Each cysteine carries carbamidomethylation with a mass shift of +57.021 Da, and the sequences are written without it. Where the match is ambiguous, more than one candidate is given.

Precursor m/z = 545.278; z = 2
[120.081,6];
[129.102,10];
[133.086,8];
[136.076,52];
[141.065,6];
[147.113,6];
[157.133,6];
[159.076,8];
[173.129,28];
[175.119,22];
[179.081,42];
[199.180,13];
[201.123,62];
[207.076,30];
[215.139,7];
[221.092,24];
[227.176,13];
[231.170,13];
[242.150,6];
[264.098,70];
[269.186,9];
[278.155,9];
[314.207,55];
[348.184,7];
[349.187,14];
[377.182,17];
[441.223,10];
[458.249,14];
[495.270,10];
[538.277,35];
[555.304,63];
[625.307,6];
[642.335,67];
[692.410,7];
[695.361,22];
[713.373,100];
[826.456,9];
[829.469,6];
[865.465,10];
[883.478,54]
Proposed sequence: (carb)-YGLASPPWR, confident, 99%
Modified residues: carbamylation on the N-terminus
Chemical formula: C51H72N14O13
Explained intensity: 70%
Bonds covered: 7 of 8
Protein: Protein THEMIS2 (THEMIS2, Q5TEJ8)
Organism: Homo sapiens
Measured neutral mass: 1088.541 Da
Residues whose order the peaks leave open: P7-W8
Peak identities: y1 175.119; y3 458.249; y4 555.304; y4++ 278.155; y5 642.335; y6 713.373; y7 826.456; y8 883.478; b1 207.076; b2 264.098; b3 377.182; y3-NH3 441.223; y4-NH3 538.277; y5-NH3 625.307; y6-H2O 695.361; y6-H2O++ 348.184; y8-H2O 865.465; a1 179.081; a3 349.187; int AS-H2O 141.065; int AS 159.076; int GLA 242.150; immonium Y 136.076

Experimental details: Sample source (organism): Homo sapiens. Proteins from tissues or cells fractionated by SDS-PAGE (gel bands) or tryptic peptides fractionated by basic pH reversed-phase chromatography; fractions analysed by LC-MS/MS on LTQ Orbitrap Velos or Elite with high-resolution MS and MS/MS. Ion dissociation was performed by HCD.